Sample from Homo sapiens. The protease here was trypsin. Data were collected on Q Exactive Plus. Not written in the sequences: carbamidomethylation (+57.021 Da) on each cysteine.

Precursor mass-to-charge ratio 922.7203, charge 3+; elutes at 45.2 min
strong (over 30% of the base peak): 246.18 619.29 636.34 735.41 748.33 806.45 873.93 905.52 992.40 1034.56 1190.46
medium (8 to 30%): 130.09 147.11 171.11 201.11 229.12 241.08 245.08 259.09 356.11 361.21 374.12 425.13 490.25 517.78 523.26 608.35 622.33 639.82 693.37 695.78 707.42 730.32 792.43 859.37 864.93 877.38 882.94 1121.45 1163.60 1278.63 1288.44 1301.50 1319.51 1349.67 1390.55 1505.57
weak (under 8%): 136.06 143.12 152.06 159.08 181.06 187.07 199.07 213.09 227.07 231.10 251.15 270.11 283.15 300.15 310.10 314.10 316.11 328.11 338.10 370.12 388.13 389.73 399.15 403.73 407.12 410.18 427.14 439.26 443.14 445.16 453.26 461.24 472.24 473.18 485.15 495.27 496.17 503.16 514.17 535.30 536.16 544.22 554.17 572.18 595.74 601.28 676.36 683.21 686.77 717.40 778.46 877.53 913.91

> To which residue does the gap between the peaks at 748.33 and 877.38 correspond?
Gap of 129.05 observed, consistent with residue mass 129.04 for glutamate (E).

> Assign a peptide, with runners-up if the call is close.
ISGQHLVAVEEDAES[Phospho]EDEEEEDVK, confident

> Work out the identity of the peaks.
130.09 (y1-NH3) | 143.12 (internal-VA-CO) | 147.11 (y1) | 159.08 (internal-DA-CO) | 171.11 (internal-VA) | 187.07 (internal-DA) | 227.07 (internal-ED-H2O) | 229.12 (internal-VE) | 231.10 (internal-EE-CO) | 241.08 (internal-EE-H2O) | 245.08 (internal-ED) | 246.18 (y2) | 251.15 (internal-HL) | 259.09 (internal-EE) | 300.15 (internal-AVE) | 316.11 (internal-EDA) | 356.11 (internal-EED-H2O) | 361.21 (y3) | 370.12 (internal-EEE-H2O) | 374.12 (internal-EED) | 388.13 (internal-EEE) | 403.73 (b8++) | 410.18 (internal-SGQH) | 445.16 (internal-EEDA) | 453.26 (b9++) | 472.24 (y4-H2O) | 473.18 (internal-VEED) | 490.25 (y4) | 495.27 (a5) | 503.16 (internal-EDEE) | 517.78 (b10++) | 523.26 (b5) | 595.74 (y10-H3PO4++) | 601.28 (y5-H2O) | 608.35 (a6) | 619.29 (y5) | 636.34 (b6) | 639.82 (b12++) | 695.78 (y12-H3PO4++) | 707.42 (a7) | 717.40 (b7-H2O) | 730.32 (y6-H2O) | 735.41 (b7) | 748.33 (y6) | 778.46 (a8) | 806.45 (b8) | 859.37 (y7-H2O) | 877.38 (y7) | 877.53 (a9) | 905.52 (b9) | 992.40 (y8) | 1034.56 (b10) | 1121.45 (y9) | 1163.60 (b11) | 1190.46 (y10-H3PO4) | 1278.63 (b12) | 1288.44 (y10) | 1319.51 (y11-H3PO4) | 1349.67 (b13) | 1390.55 (y12-H3PO4) | 1505.57 (y13-H3PO4)

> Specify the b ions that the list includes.
b5, b6, b7, b8, b9, b10, b11, b12 and b13.

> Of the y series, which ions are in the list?
y1, y2, y3, y4, y5, y6, y7, y8, y9 and y10.

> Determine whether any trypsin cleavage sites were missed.
None were missed.